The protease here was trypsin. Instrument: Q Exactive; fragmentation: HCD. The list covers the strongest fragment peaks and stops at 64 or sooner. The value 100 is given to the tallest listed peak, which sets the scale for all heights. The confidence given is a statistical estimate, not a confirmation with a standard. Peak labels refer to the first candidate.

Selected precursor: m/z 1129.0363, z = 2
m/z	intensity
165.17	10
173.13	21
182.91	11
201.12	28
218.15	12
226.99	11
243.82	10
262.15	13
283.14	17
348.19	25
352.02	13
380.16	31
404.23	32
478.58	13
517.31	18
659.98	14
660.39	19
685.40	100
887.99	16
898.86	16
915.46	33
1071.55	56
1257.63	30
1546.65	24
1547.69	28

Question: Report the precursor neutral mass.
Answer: In daltons, 2256.058, from (m/z − 1.00728) × 2.

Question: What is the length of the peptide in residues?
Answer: Number of residues: 19.

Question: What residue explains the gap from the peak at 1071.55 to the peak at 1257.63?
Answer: Delta = 186.08; match: tryptophan (W) (residue mass 186.08).

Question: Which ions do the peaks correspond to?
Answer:
ion	m/z
a2	173.13
b2	201.12
y2	218.15
b3	348.19
y3	404.23
y4	517.31
y6	685.40
y8	915.46
y10	1071.55
y11	1257.63

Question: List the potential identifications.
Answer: SIFYSLC[Carbamidomethyl]EWGVDDPALWAK
How sure: confident
Runners-up: none in contention

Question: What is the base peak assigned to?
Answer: m/z 685.40 is identified as y6, representing the last 6 residues (PALWAK), charge 1+.

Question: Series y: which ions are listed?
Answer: y2, y3, y4, y6, y8, y10 and y11.